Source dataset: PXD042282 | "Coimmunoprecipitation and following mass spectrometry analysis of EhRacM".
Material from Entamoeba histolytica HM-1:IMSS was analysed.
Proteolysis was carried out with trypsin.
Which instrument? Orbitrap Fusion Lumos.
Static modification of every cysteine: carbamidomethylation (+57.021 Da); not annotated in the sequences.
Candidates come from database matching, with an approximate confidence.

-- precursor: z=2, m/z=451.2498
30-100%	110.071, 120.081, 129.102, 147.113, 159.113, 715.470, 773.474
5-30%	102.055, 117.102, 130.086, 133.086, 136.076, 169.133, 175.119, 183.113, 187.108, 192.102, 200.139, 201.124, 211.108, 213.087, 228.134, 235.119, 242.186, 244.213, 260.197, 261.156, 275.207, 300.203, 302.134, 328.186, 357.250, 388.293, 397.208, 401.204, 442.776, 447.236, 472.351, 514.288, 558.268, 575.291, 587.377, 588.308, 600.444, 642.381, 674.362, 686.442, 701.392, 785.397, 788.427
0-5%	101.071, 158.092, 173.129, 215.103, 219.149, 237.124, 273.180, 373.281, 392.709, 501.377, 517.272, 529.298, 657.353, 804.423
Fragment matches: 101.071 (Imm-Q) | 129.102 (y_1-H2O) | 130.086 (y_1-NH3) | 147.113 (y_1) | 200.139 (a_2) | 211.108 (b_2-NH3) | 228.134 (b_2) | 261.156 (y_2) | 447.236 (y_3) | 558.268 (y_4-NH3) | 575.291 (y_4) | 674.362 (y_5) | 785.397 (y_6-NH3)
Top candidate: VQVQWNK
Reliability: 99%
Modified residues: none
Chemical formula: C41H64N12O11
Precursor error: +3.7 ppm
Bond coverage: 5 of 6
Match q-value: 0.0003
Residues the ladder does not order: V1-Q2